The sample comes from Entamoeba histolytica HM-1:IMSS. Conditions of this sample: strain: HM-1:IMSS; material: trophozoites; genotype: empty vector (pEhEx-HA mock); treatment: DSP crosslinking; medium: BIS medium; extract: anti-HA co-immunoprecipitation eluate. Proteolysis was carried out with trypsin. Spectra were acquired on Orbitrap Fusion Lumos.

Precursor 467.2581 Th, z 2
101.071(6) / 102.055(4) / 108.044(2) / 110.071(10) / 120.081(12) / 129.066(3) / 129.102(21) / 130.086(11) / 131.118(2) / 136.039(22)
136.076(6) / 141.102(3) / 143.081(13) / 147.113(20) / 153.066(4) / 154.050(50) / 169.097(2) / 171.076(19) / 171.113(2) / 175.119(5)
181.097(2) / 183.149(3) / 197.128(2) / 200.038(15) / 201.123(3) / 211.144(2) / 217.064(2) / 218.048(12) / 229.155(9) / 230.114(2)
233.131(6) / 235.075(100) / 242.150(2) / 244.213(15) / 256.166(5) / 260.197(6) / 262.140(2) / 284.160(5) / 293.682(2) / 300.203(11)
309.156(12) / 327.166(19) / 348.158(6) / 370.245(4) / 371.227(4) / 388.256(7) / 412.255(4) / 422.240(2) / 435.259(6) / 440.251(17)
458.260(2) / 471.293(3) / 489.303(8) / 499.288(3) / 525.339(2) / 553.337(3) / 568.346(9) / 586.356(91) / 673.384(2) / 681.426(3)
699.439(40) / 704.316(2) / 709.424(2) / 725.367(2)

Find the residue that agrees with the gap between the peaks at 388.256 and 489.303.
The spacing of 101.047 matches threonine (T), whose residue mass is 101.048.

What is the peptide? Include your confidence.
SM(ox)IPTQLK
Confidence: secure

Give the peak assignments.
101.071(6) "immonium Q" / 102.055(4) "?" / 108.044(2) "?" / 110.071(10) "?" / 120.081(12) "?" / 129.066(3) "?" / 129.102(21) "y1-H2O" / 130.086(11) "y1-NH3" / 131.118(2) "?" / 136.039(22) "?"
136.076(6) "?" / 141.102(3) "?" / 143.081(13) "?" / 147.113(20) "y1" / 153.066(4) "?" / 154.050(50) "?" / 169.097(2) "?" / 171.076(19) "b2-CH4SO" / 171.113(2) "?" / 175.119(5) "?"
181.097(2) "?" / 183.149(3) "internal IP-CO" / 197.128(2) "?" / 200.038(15) "?" / 201.123(3) "?" / 211.144(2) "internal IP" / 217.064(2) "b2-H2O" / 218.048(12) "?" / 229.155(9) "?" / 230.114(2) "internal TQ"
233.131(6) "?" / 235.075(100) "b2" / 242.150(2) "internal QL" / 244.213(15) "?" / 256.166(5) "?" / 260.197(6) "y2" / 262.140(2) "?" / 284.160(5) "b3-CH4SO" / 293.682(2) "y5++" / 300.203(11) "?"
309.156(12) "internal PTQ-H2O" / 327.166(19) "internal PTQ" / 348.158(6) "b3" / 370.245(4) "y3-H2O" / 371.227(4) "y3-NH3" / 388.256(7) "y3" / 412.255(4) "?" / 422.240(2) "?" / 435.259(6) "precursor-CH4SO++" / 440.251(17) "internal IPTQ"
458.260(2) "?" / 471.293(3) "y4-H2O" / 489.303(8) "y4" / 499.288(3) "?" / 525.339(2) "?" / 553.337(3) "?" / 568.346(9) "y5-H2O" / 586.356(91) "y5" / 673.384(2) "?" / 681.426(3) "y6-H2O"
699.439(40) "y6" / 704.316(2) "?" / 709.424(2) "?" / 725.367(2) "?"

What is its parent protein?
V-type proton ATPase subunit C (EHI_092600, C4LV20), residues 40 to 47.

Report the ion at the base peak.
Identity of m/z 235.075: b2 - the first 2 residues (SM), charge 1+.

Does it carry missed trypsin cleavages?
It has none.